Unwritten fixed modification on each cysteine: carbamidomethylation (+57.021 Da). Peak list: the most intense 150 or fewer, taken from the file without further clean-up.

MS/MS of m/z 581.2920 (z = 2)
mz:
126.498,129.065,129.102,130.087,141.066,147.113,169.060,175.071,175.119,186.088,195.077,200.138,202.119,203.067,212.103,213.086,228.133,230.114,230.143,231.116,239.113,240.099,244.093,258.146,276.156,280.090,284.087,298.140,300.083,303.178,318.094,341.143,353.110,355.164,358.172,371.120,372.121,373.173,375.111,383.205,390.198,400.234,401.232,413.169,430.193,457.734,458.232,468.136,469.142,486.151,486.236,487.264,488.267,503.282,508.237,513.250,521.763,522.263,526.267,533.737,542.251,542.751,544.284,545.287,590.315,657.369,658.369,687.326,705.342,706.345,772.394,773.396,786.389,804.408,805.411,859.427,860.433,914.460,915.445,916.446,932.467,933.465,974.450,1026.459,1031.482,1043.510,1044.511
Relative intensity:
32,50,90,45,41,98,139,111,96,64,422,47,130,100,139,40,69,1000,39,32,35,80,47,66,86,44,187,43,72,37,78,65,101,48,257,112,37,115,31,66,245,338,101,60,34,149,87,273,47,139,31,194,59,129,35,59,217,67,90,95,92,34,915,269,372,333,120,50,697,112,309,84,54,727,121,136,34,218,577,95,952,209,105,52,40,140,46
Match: TQQVDSLNEK (99%)
Modifications: none; Theoretical neutral mass: 1160.5673 Da; Mass error: +1.8 ppm; Bond coverage: 8 of 9; Protein match: BPTI/Kunitz inhibitor domain-containing protein (RvY_13652-1, A0A1D1VNL6); Protein positions: 1047-1056; Protein's organism: Ramazzottius varieornatus; Neutral mass: 1160.569 Da
Fragment assignments:
y1: 147.113
y2: 276.156
y3: 390.198
y4: 503.282
y5: 590.315
y6: 705.342
y7: 804.408
y8: 932.467
b2: 230.114
b3: 358.172
y1-18: 129.102
y1-17: 130.087
y2-18: 258.146
y3-17: 373.173
y6-18: 687.326
y8-18: 914.460
y8-17: 915.445
y8-18^2: 457.734
y9-17: 1043.510
y9-18^2: 521.763
b2-18: 212.103
b2-17: 213.086
b3-17: 341.143
a2: 202.119
internal-DS-28: 175.071
internal-QV-28: 200.138
internal-DS: 203.067
internal-QV: 228.133
internal-NE: 244.093
internal-QVDS: 430.193
b2 isotope: 231.116
y8-18^2 isotope: 458.232
y9-18^2 isotope: 522.263
y6 isotope: 706.345
y7 isotope: 805.411
y8-17 isotope: 916.446
y8 isotope: 933.465
y9-17 isotope: 1044.511

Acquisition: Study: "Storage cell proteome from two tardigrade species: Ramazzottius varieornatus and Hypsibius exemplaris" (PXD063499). The study covers Ramazzottius varieornatus and Hypsibius exemplaris. Sample details: material: storage cells; treatment: starved 48 h. The enzyme used for digestion was trypsin. For these measurements the instrument was Orbitrap Exploris 480 and fragmentation was done by HCD.